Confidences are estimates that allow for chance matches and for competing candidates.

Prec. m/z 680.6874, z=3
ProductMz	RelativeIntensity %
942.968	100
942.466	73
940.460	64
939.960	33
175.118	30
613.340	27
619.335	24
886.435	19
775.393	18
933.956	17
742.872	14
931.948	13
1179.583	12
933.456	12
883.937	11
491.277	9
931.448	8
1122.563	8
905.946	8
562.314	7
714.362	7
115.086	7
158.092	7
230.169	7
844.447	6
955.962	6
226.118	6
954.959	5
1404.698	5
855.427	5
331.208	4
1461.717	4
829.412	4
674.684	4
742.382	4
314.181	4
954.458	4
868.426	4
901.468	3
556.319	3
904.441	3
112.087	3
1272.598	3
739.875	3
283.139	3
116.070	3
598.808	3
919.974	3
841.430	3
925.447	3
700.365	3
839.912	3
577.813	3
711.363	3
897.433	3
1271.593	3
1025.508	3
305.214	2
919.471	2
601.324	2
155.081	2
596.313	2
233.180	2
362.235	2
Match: (tmtpro)-GEAGPQGPRGSEGPQGVR
How sure: 99%
Mods: a TMTpro tag on the N-terminus | Chemical formula: C78[13C]7H139N27[15N]2O29 | Mass error: -3.2 ppm | Bond coverage: 14 of 17 | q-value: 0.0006 | Protein: Collagen alpha-1(I) chain (COL1A1, P02452) | Protein positions: 353-370 | Protein's organism: Homo sapiens | Precursor neutral mass: 2039.040 Da
Ion assignments: y1 175.118, y3 331.208, y5 556.319, y6 613.340, y7 742.382, y8 829.412, y9 886.435, y12(2+) 598.808, y14(2+) 711.363, y15(2+) 739.875, y16(2+) 775.393, y17(2+) 839.912, b1 362.235, b2 491.277, b3 562.314, b4 619.335, b6 844.447, b7 901.468, b9(2+) 577.813, b12(2+) 714.362, b13(2+) 742.872, b15(2+) 855.427, b16(2+) 883.937, y1-17 158.092, y3-17 314.181, y6-17 596.313, y9-18 868.426, y10-17 1025.508, y11-17 1122.563, y12-17 1179.583, y14-17 1404.698, y15-17 1461.717, b4-18 601.324, p-18(3+) 674.684, internal AGP 226.118, internal GPQ 283.139, immonium R-17 112.087, whole tag 305.214

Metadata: The sample under study is from Homo sapiens. enzyme=trypsin. Spectra were recorded on Orbitrap Exploris 480 using HCD fragmentation.